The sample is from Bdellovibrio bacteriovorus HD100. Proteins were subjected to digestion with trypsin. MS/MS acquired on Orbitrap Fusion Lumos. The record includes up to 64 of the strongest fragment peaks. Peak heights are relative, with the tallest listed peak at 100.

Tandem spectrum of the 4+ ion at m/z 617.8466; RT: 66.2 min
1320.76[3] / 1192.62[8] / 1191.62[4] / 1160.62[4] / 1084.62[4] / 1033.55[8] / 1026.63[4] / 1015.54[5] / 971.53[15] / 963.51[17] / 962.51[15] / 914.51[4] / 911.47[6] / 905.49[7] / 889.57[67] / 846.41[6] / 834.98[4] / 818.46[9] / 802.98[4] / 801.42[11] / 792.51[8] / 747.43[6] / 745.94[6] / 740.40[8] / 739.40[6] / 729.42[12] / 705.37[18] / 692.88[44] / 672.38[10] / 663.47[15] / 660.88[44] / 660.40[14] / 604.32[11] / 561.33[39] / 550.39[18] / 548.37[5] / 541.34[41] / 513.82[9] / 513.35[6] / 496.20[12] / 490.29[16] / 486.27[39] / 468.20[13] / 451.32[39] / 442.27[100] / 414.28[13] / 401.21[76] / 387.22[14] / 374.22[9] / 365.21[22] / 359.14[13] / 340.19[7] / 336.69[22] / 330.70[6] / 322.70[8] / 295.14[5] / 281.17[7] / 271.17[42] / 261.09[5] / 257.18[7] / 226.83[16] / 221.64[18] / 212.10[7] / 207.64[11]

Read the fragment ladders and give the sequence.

With a charge of 4+, the precursor at m/z 617.8466 amounts to 2467.357 Da as a neutral molecule.

From a start of water plus a proton (19.018), the y ions read from the C-terminal end:
y1 451.32: +432.30 = K(+304.21)
y2 550.39: +99.07 = V
y3 663.47: +113.08 = L/I
y4 792.51: +129.04 = E
y5 889.57: +97.06 = P
y6 1026.63: +137.06 = H
How far from the last y ion to MH+? 1441.73 = a gap (residues unknown)

With a proton (1.007) as the starting point, the b ladder from the N-terminus reads:
b1 442.27: +441.26 = H with the terminal +304.21
b2 541.34: +99.07 = V
b3 672.38: +131.04 = M
b4 801.42: +129.04 = E
b5 914.51: +113.09 = L/I
b6 971.53: +57.02 = G
b7 1084.62: +113.09 = L/I

Between the cleavages of b 1084.62 and y 1026.63, by the precursor mass: 358.12 = a gap (residues unknown)

That gives (tmtpro)-HVMELGL(358.12 Da)HPELVK(tmtpro); these steps do not settle the rest. Leu and Ile weigh the same, so both are written L.

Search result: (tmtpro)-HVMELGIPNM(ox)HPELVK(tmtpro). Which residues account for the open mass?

Gap 358.12 -> PNM(ox) (358.131)
Total: 2467.358 Da calculated, 2467.357 Da from the precursor.

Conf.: 99%
Fragment ions: {"b1+": 442.27, "b4++": 401.21, "y5+": 889.57, "y9++": 692.88, "y9-CH4SO++": 660.88, "b2++": 271.17, "b2+": 541.34, "b6++": 486.27, "y1+": 451.32, "b3++": 336.69, "b1++": 221.64, "y2+": 550.39, "b6+": 971.53, "y3+": 663.47, "a1+": 414.28, "PNM(ox) internal": 359.14, "PNM(ox)H internal": 496.20, "b4+": 801.42, "b3+": 672.38, "y6++": 513.82, "y4+": 792.51, "PN internal": 212.10, "PEL internal": 340.19, "a2+": 513.35, "ME internal": 261.09, "y6+": 1026.63, "b7+": 1084.62, "b5+": 914.51, "y9-CH4SO+": 1320.76}
Another precursor seems to contribute: (tmtpro)-GQAVSAAGSLTGQMLR, charge 3, m/z 617.67; its peaks: b2+ 490.29, b3+ 561.33, y5+ 604.32, b4+ 660.40, y6+ 705.37, b5+ 747.43, y7+ 818.46, y8+ 905.49, y9+ 962.51, y10+ 1033.55, y12+ 1191.62